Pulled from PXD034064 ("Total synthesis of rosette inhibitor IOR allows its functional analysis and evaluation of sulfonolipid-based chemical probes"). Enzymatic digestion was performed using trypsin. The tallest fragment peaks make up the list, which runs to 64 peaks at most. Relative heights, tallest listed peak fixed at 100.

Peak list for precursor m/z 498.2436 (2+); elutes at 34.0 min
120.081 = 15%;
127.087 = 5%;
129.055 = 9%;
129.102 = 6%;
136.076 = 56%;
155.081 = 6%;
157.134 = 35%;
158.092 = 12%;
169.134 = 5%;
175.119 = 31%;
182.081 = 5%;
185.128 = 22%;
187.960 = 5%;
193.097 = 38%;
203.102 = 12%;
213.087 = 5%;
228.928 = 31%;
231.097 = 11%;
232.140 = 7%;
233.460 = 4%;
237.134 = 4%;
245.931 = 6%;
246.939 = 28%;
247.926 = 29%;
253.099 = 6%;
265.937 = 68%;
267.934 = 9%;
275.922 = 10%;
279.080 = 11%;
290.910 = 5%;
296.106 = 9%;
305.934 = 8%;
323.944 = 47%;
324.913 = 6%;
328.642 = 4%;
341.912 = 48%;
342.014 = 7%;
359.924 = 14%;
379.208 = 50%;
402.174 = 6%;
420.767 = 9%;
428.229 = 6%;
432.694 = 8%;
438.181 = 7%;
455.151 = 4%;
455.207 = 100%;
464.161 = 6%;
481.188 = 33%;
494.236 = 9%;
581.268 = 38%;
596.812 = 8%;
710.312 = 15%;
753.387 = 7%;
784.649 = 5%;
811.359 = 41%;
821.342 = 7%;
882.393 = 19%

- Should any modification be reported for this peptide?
  No.

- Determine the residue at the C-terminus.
  Arginine, written R.

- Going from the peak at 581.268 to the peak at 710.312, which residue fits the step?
  Delta = 129.044; match: glutamate (E) (residue mass 129.043).

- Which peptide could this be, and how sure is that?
    LATESDFGR (prob. 0.99)

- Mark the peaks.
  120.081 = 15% F immonium;
127.087 = 5% ?;
129.055 = 9% ?;
129.102 = 6% ?;
136.076 = 56% ?;
155.081 = 6% ?;
157.134 = 35% a2;
158.092 = 12% y1-NH3;
169.134 = 5% ?;
175.119 = 31% y1;
182.081 = 5% ?;
185.128 = 22% b2;
187.960 = 5% ?;
193.097 = 38% ?;
203.102 = 12% ?;
213.087 = 5% ?;
228.928 = 31% ?;
231.097 = 11% ?;
232.140 = 7% y2;
233.460 = 4% ?;
237.134 = 4% ?;
245.931 = 6% ?;
246.939 = 28% ?;
247.926 = 29% ?;
253.099 = 6% ?;
265.937 = 68% ?;
267.934 = 9% ?;
275.922 = 10% ?;
279.080 = 11% ?;
290.910 = 5% ?;
296.106 = 9% ?;
305.934 = 8% ?;
323.944 = 47% ?;
324.913 = 6% ?;
328.642 = 4% ?;
341.912 = 48% ?;
342.014 = 7% ?;
359.924 = 14% ?;
379.208 = 50% y3;
402.174 = 6% ?;
420.767 = 9% ?;
428.229 = 6% ?;
432.694 = 8% y8-H2O++;
438.181 = 7% ?;
455.151 = 4% ?;
455.207 = 100% ?;
464.161 = 6% ?;
481.188 = 33% ?;
494.236 = 9% y4;
581.268 = 38% y5;
596.812 = 8% ?;
710.312 = 15% y6;
753.387 = 7% ?;
784.649 = 5% ?;
811.359 = 41% y7;
821.342 = 7% ?;
882.393 = 19% y8

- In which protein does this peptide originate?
  Midasin (PTSG_00559, F2TWU0, Salpingoeca rosetta), residues 3884 to 3892.

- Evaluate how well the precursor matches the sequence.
  Expected m/z 498.2433; deviation +0.7 ppm.

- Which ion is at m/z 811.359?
  The ion at m/z 811.359 is y7, corresponding to the last 7 residues (TESDFGR), charge 1+.

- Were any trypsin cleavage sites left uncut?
  Zero.